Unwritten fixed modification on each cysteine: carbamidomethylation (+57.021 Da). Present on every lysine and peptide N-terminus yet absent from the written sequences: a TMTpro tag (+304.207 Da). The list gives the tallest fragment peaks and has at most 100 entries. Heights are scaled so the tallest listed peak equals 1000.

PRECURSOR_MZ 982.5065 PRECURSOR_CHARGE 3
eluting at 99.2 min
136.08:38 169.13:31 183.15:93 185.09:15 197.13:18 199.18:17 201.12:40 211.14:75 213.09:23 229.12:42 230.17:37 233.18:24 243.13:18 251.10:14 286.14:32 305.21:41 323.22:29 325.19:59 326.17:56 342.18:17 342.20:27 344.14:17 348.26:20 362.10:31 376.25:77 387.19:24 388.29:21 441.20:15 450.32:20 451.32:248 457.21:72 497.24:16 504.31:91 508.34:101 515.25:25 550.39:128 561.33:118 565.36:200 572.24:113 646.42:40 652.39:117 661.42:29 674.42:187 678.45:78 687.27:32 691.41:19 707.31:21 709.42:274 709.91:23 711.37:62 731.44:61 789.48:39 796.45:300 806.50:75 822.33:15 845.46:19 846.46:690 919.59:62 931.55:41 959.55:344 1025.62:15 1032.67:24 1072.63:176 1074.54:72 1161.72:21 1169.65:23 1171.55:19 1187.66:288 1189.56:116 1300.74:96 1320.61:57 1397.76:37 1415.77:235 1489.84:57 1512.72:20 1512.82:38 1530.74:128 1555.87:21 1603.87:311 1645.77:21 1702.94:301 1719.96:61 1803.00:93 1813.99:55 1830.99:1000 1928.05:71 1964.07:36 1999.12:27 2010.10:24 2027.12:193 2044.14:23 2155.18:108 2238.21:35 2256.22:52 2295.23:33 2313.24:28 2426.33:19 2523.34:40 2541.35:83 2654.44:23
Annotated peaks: 451.32 = y1 | 508.34 = y2 | 565.36 = y3 | 652.39 = y4 | 709.42 = y5 | 796.45 = y6 | 1074.54 = y8 | 1189.56 = y9 | 1320.61 = y10 | 1530.74 = y12 | 1645.77 = y13 | 376.25 = b1 | 504.31 = b2 | 561.33 = b3 | 674.42 = b4 | 731.44 = b5 | 846.46 = b6 | 959.55 = b7 | 1072.63 = b8 | 1187.66 = b9 | 1300.74 = b10 | 1415.77 = b11 | 1512.82 = b12 | 691.41 = y5-H2O | 1171.55 = y9-H2O | 1512.72 = y12-H2O | 1169.65 = b9-H2O | 1397.76 = b11-H2O | 348.26 = a1 | 646.42 = a4 | 931.55 = a7 | 183.15 = int(PL-CO) | 185.09 = int(DP-CO) | 201.12 = int(DI-CO) | 211.14 = int(PL) | 213.09 = int(DP) | 229.12 = int(DI) | 251.10 = int(YS) | 286.14 = int(LGD) | 326.17 = int(IDP) | 342.18 = int(PLM) | 342.20 = int(DII) | 344.14 = int(DID) | 362.10 = int(MDD) | 441.20 = int(DIDP) | 457.21 = int(DPLM) | 572.24 = int(PLMDD) | 136.08 = imm(Y) | 305.21 = intact tag
First choice: AQGLGDIIDIDPLMDDYSGSGGK, very high, 99%
Modified residues: only the fixed ones
Chemical formula: C115[13C]14H207N27[15N]4O44S
Calculated monoisotopic mass: 2944.4985 Da
Mass error: -0.3 ppm
Share of listed intensity explained: 58%
Cleavages seen: 21 of 22
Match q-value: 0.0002
Observed mass: 2944.498 Da

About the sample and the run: The sample is from Rattus norvegicus. Recorded for this sample: material: hippocampus; time: aged (70 weeks old at start); tmt mix: ethanol gavage and water gavage rats; fraction: 20. Protein digestion was performed with trypsin. The instrument was Q Exactive HF.